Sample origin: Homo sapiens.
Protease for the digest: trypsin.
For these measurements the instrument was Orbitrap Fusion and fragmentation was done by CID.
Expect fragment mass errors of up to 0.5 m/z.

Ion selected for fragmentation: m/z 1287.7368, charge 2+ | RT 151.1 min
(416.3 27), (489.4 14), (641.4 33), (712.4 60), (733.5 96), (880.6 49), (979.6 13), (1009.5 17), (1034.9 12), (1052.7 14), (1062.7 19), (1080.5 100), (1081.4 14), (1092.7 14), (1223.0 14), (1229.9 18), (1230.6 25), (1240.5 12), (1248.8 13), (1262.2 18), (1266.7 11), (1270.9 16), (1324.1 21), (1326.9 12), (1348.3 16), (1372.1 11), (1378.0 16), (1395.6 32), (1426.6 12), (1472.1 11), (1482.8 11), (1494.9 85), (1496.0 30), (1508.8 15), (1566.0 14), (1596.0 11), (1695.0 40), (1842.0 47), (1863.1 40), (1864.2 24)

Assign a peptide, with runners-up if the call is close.
1) (+229.16)-GEPGAAPLSAPAFSLVFPFLK(+229.16) - 0.99

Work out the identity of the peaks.
b10 or y19²⁺: 1080.5
y4: 733.5
y11: 1494.9
b6: 712.4
y5: 880.6
b17: 1842.0
b16: 1695.0
y15: 1863.1
b5: 641.4
b13: 1395.6
y11 isotope: 1496.0
b2: 416.3
b12-H2O: 1230.6
y15 isotope: 1864.2
b9: 1009.5
y2: 489.4
y7: 1092.7
y12: 1566.0
b12: 1248.8
y6: 979.6
y9: 1326.9
b14: 1482.8